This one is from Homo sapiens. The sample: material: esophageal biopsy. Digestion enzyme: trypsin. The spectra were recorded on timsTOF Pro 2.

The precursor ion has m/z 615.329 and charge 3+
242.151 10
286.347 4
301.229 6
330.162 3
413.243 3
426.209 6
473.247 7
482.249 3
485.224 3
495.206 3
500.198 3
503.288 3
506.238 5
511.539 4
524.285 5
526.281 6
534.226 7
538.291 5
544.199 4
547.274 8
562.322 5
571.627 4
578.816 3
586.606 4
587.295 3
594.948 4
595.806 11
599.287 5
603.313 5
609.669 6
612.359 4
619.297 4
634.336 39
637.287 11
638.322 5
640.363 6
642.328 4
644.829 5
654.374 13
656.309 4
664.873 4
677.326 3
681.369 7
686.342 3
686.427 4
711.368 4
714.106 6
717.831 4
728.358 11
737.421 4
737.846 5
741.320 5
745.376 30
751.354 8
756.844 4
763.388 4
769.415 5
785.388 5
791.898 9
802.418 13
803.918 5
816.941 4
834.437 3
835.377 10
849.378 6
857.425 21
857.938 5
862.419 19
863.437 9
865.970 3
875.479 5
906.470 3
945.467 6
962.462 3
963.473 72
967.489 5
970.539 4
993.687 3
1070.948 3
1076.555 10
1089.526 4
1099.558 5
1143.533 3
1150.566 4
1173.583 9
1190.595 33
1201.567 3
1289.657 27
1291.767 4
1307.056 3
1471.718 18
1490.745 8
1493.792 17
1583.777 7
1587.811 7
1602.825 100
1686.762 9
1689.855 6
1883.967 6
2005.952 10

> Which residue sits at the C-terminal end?
Residue: lysine (K).

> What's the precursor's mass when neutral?
By the relation M = (m/z − 1.00728) × 3, M is 1842.965 Da.

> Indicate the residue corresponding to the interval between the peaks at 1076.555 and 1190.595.
Spacing 114.040 -> asparagine (N), residue mass 114.043.

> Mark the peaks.
547.27 is y4, 862.42 is y7, 963.47 is y8, 482.25 is y8++, 1076.56 is y9, 1190.60 is y10, 595.81 is y10++, 1289.66 is y11, 745.38 is y13++, 1602.83 is y14, 242.15 is b2, 654.37 is b6, 945.47 is y8-H2O, 1173.58 is y10-NH3, 587.30 is y10-NH3++, 1471.72 is y13-H2O, 857.43 is y15-NH3++, 538.29 is b5-NH3, 330.16 is ITD internal

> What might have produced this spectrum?
LQLEAVNITDLSEN[+0.9840]RK, 0.90

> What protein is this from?
Interleukin-1 receptor antagonist protein (IL1RN, P18510), residues 103 to 118.

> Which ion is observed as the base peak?
The peak at m/z 1602.825 belongs to y14, i.e. the last 14 residues (LEAVNITDLSENRK), charge 1+.